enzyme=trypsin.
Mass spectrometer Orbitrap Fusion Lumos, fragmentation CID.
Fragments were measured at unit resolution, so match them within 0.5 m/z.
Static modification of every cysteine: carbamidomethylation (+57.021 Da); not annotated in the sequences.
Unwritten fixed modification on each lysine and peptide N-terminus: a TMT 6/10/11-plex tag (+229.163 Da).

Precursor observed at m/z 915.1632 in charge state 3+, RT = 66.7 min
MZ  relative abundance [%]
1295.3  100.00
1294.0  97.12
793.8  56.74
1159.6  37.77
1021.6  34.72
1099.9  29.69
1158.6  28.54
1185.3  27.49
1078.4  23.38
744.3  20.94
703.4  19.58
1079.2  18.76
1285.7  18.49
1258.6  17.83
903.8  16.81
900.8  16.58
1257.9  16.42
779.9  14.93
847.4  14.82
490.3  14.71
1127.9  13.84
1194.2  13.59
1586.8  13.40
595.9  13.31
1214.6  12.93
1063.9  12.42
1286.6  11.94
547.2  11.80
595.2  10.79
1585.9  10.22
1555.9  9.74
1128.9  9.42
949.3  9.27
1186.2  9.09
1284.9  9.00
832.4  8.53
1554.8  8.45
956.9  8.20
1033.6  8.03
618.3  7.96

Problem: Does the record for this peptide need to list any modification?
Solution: Negative.

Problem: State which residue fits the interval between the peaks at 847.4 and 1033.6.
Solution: Gap: 186.2 | Match: tryptophan (W) | Residue mass: 186.1

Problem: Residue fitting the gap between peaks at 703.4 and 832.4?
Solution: The difference is 129.0, which corresponds to glutamate (E), residue mass 129.0.

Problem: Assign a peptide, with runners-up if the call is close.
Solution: STEATQWRPSLVPASAENVNK (0.99)

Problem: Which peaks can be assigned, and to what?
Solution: [(490.3, "y2"), (547.2, "b3"), (595.2, "b8 2+"), (618.3, "b4"), (703.4, "y4"), (744.3, "b11 2+"), (793.8, "b12 2+"), (832.4, "y5"), (847.4, "b6"), (949.3, "y15 2+"), (956.9, "b16 2+"), (1033.6, "b7"), (1063.9, "y17 2+"), (1078.4, "b18 2+"), (1127.9, "b19 2+"), (1158.6, "y9"), (1214.6, "y20 2+"), (1258.6, "a9"), (1554.8, "y13"), (1555.9, "y13 isotope"), (1585.9, "b12")]

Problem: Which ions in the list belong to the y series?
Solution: y2, y4, y5, y9, y13, y15, y17 and y20.

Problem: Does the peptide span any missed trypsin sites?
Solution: The peptide contains none.